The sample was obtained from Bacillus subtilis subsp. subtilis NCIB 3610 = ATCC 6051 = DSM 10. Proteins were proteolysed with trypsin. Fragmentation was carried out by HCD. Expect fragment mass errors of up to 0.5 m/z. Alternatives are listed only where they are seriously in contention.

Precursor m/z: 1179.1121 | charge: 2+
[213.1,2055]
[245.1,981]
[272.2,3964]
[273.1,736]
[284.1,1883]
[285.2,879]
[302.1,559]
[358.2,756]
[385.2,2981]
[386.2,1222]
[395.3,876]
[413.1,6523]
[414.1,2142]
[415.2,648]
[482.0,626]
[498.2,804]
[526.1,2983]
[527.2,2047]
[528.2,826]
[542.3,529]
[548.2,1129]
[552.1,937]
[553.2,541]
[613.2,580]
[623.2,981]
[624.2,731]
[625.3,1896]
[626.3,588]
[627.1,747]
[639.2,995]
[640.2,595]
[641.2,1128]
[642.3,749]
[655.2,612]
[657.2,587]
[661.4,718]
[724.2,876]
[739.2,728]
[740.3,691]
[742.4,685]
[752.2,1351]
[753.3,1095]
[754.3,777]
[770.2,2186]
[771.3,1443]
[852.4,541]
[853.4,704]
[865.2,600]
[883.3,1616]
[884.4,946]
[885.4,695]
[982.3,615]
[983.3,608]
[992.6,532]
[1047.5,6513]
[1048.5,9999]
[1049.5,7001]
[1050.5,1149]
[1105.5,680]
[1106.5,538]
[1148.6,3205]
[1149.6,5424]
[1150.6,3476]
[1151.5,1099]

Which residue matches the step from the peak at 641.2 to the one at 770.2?
Difference 129.0, in line with glutamate (E) (residue mass 129.0).

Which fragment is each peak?
y2 = 272.2; y3 = 385.2; y4 = 548.2; y5 = 661.4; y9 = 1047.5; y10 = 1148.6; b2 = 245.1; b3 = 358.2; b6 = 641.2; b7 = 770.2; b8 = 883.3; b9 = 982.3; b5-H2O = 552.1; b6-H2O = 623.2; b7-H2O = 752.2; a5 = 542.3; a6 = 613.2; a7 = 742.4; b8 isotope = 884.4

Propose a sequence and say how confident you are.
1) EDLPDAEIVNLTPGTMLYLPR | 99%